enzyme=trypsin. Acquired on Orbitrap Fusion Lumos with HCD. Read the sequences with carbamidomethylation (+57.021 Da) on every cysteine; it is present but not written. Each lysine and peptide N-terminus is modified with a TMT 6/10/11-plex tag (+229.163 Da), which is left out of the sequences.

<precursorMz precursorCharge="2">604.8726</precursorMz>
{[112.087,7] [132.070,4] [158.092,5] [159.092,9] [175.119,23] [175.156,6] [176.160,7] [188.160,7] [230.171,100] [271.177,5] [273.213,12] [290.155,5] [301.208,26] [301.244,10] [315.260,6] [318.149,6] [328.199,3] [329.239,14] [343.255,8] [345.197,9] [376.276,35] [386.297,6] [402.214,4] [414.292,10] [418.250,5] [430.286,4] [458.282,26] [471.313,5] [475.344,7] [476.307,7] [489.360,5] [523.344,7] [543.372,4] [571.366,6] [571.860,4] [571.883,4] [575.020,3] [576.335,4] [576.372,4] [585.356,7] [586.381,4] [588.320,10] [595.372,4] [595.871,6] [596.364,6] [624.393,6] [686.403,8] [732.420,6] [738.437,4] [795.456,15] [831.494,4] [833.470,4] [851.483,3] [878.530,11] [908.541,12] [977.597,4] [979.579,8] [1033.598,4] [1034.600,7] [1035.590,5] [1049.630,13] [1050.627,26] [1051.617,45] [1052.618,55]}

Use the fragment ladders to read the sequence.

The precursor sits at m/z 604.8726 with charge 2+, so the neutral mass is 1207.731 Da.

y fragments, read from the C-terminus, starting with one water and one proton (19.018):
y1 376.276: +357.258 = K(+229.16)
y2 523.344: +147.068 = F
y3 624.393: +101.049 = T
y4 738.437: +114.044 = N
y5 795.456: +57.019 = G
y6 908.541: +113.085 = L/I
MH+ exceeds the last y ion by 300.20, corresponding to A with the terminal +229.16

The b series goes from the N-terminus, and its starting value is a proton (1.007):
b1 301.208: +300.201 = A with the terminal +229.16
b2 414.292: +113.084 = L/I
b3 471.313: +57.021 = G
b4 585.356: +114.043 = N
b5 686.403: +101.047 = T
b6 833.470: +147.067 = F
The last b ion falls 357.26 short of MH+ minus water, which corresponds to K(+229.16)

The match is the peptide ALGNTFK. Its calculated mass is 1207.733 Da. The masses do not tell L from I, so that choice is not read from the ladders.

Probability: 0.99
Peak annotations: cleaved tag (230.17), y1 (376.28), b1 (301.21), y5 (795.46), a1 (273.21), y6 (908.54), b2 (414.29), b5 (686.40), y2 (523.34), b4 (585.36), prec-NH3++ (596.36), a2 (386.30), y3 (624.39), prec-H2O++ (595.87), b3 (471.31), y4 (738.44), b6 (833.47)